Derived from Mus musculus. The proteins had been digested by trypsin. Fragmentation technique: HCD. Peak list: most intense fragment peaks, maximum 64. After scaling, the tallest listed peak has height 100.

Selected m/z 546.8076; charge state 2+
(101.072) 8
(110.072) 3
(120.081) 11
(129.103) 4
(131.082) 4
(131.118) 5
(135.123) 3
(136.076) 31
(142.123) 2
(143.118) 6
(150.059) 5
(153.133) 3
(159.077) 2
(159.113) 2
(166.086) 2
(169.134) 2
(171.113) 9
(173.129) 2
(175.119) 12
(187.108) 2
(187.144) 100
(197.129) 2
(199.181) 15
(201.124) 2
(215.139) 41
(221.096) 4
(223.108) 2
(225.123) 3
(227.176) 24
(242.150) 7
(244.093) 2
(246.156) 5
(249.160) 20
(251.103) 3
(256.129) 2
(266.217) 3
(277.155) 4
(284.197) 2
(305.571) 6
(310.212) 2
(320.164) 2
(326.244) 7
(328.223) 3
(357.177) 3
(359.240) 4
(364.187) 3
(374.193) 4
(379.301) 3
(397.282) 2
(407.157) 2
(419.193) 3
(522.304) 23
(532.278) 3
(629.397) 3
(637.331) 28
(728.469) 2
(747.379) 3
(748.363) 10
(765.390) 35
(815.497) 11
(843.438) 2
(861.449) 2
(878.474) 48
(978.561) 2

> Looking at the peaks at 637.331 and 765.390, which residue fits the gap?
Difference 128.059, in line with glutamine (Q) (residue mass 128.059).

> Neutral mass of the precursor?
Result 1091.601 Da; calc: (m/z − 1.00728) × 2.

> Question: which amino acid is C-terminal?
Arginine, symbol R.

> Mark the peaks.
175.12 (y1+) | 246.16 (y2+) | 359.24 (y3+) | 522.30 (y4+) | 637.33 (y5+) | 765.39 (y6+) | 878.47 (y7+) | 215.14 (b2+) | 328.22 (b3+) | 747.38 (y6-H2O+) | 748.36 (y6-NH3+) | 374.19 (y6-H2O++) | 861.45 (y7-NH3+) | 197.13 (b2-H2O+) | 310.21 (b3-H2O+) | 187.14 (a2+) | 199.18 (internal LL-CO) | 227.18 (internal LL) | 242.15 (internal LQ) | 244.09 (internal QD) | 249.16 (internal YL-CO) | 277.16 (internal YL) | 357.18 (internal LQD) | 407.16 (internal QDY) | 101.07 (Imm-Q) | 136.08 (Imm-Y)

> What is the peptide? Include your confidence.
TLLQDYLAR, secure, 99%

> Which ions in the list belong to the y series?
y1, y2, y3, y4, y5, y6 and y7.

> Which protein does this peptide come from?
Cartilage intermediate layer protein 2 (Cilp2, D3Z7H8), residues 1031 to 1039.

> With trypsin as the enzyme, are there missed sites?
No site was missed.

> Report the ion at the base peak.
The annotation at m/z 187.144 is a2+, which stands for the first 2 residues (TL), charge 1+, minus CO.